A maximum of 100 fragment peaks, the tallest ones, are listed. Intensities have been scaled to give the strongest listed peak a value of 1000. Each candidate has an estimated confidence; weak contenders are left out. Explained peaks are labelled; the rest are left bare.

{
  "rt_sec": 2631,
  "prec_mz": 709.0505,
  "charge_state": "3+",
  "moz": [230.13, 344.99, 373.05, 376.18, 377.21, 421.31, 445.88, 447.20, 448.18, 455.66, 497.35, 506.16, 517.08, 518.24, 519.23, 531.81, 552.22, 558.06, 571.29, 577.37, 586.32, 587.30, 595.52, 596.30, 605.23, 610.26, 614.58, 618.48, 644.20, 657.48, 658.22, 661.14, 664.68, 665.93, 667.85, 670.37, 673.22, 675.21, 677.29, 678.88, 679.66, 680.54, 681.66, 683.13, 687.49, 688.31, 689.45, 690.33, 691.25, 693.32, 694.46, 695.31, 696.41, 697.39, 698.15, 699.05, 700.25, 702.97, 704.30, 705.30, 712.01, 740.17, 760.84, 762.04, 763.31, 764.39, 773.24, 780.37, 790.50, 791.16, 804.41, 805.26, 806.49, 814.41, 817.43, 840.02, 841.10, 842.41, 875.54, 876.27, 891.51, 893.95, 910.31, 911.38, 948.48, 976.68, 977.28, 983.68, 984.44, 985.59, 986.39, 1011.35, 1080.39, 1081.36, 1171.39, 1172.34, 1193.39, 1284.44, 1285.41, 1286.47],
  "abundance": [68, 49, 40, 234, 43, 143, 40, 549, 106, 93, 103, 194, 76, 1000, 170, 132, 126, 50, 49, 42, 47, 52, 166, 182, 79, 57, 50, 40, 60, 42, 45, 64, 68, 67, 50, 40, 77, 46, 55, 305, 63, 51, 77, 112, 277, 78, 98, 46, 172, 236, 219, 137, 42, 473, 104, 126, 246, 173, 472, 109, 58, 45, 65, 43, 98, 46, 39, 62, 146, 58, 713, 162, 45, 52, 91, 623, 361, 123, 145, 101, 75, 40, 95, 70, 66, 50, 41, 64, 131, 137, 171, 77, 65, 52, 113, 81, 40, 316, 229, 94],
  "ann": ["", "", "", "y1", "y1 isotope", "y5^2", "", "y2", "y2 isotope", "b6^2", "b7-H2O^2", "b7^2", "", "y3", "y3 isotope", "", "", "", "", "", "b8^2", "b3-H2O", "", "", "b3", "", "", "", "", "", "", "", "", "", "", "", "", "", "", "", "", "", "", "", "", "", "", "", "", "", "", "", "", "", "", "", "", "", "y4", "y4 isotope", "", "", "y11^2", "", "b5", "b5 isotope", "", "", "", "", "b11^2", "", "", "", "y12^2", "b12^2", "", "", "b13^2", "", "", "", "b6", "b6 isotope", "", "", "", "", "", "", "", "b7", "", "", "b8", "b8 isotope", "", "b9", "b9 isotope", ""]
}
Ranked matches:
1. (tmt)-DFITGFTC(cam)LHWAAK(tmt): 99%
Theoretical neutral mass: 2124.1232 Da; Explained intensity: 46%; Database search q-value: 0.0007; Taxon: Homo sapiens

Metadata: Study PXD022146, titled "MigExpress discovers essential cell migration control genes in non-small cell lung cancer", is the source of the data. Species: Homo sapiens. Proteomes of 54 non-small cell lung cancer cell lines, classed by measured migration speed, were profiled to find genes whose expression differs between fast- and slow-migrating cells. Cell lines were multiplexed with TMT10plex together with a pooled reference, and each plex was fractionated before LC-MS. enzyme=trypsin. Acquisition: CID on Orbitrap Fusion Lumos. Low-resolution MS/MS; allow 0.5 m/z on fragment masses.